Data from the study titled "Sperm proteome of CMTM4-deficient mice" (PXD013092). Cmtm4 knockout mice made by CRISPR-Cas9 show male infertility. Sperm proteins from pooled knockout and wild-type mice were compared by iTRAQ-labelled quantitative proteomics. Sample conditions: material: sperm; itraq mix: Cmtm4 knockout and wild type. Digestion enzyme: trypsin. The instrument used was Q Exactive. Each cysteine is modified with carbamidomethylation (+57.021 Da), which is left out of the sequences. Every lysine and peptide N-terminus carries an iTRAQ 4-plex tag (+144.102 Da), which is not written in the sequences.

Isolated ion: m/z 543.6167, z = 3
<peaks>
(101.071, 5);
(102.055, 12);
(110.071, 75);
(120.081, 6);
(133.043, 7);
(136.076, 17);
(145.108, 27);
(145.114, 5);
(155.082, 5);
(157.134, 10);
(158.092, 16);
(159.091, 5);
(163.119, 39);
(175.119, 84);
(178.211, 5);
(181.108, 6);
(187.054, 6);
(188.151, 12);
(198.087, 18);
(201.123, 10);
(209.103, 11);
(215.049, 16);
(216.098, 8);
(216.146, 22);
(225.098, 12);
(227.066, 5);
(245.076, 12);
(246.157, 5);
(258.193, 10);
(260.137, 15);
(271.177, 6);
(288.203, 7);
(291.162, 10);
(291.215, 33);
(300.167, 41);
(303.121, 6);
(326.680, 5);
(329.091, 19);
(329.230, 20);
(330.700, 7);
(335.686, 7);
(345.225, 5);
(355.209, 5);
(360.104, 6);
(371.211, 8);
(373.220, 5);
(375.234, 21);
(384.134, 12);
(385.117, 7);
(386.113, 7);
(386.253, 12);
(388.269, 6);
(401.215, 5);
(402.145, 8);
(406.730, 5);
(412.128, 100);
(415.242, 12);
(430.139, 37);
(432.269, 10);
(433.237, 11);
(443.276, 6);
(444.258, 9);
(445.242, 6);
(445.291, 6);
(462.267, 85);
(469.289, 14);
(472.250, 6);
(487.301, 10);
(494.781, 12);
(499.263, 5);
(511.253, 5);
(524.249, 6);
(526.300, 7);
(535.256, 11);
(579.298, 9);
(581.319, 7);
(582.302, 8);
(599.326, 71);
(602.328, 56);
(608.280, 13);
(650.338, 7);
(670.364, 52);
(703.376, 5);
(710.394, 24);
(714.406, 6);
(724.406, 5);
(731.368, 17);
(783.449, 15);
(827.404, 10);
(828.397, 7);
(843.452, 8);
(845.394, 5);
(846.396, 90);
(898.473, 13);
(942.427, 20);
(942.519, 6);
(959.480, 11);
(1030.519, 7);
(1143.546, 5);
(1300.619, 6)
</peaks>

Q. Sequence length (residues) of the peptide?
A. A total of 14 residues.

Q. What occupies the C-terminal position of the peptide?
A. Arginine, written R.

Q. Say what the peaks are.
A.
y1 +R: 175.119
y2 +I: 288.203
y3 +S: 375.234
y4 +S: 462.267
y5 +H: 599.326
y5++: 300.167
y6 +A: 670.364
y6++: 335.686
y7 +L: 783.449
y8 +D: 898.473
y12: 1300.619
b1 +A: 216.146
b2 +I: 329.230
b3 +G: 386.253
b4 +T: 487.301
b5 +D: 602.328
b6 +E: 731.368
b7 +D: 846.396
b8 +L: 959.480
b9 +A: 1030.519
y1-NH3: 158.092
y2-NH3: 271.177
y4-H2O: 444.258
y4-NH3: 445.242
y5-H2O: 581.319
y5-NH3: 582.302
y5-H2O++: 291.162
y6-H2O++: 326.680
b4-H2O: 469.289
a1: 188.151
a6: 703.376
int AH-CO: 181.108
int SI: 201.123
int AH: 209.103
int HS: 225.098
int DE-H2O: 227.066
int DE: 245.076
int DED: 360.104
E immonium: 102.055
H immonium: 110.071
intact tag: 145.108

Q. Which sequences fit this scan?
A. AIGTDEDLAHSSIR
Confidence: high, 99%
Close rivals: n/a

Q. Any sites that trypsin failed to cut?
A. None.